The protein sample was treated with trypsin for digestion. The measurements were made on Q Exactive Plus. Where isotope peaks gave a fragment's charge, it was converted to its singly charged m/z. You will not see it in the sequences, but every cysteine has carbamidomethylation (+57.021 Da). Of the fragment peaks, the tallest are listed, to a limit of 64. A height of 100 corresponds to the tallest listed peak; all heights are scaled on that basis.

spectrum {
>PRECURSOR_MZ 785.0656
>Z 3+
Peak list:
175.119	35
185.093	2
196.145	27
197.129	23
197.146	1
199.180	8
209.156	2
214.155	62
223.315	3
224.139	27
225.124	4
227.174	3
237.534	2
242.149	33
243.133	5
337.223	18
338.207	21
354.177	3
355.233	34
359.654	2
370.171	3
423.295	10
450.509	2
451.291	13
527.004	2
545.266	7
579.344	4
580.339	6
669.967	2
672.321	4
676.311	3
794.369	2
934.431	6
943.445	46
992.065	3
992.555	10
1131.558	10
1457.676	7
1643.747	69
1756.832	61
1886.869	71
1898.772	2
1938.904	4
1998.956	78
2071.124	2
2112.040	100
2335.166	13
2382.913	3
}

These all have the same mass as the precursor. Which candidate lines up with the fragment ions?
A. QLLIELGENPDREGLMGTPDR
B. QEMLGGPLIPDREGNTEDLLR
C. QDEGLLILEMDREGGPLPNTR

A: QLLIELGENPDREGLMGTPDR.

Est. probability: 99%
Peak annotations: y1 (175.12) | int. LL-CO (199.18) | a2 (214.16) | b2-H2O (224.14) | b2-NH3 (225.12) | int. LL (227.17) | b2 (242.15) | int. IE (243.13) | b3-H2O (337.22) | b3-NH3 (338.21) | b3 (355.23) | y3-NH3 (370.17) | b4-NH3 (451.29) | y5 (545.27) | b5-H2O (579.34) | b5-NH3 (580.34) | y12^2+ (672.32) | y6 (676.31) | y17-H2O^2+ (934.43) | y17^2+ (943.45) | y10 (1131.56) | y13 (1457.68) | y15 (1643.75) | y16 (1756.83) | y18 (1998.96) | y19 (2112.04)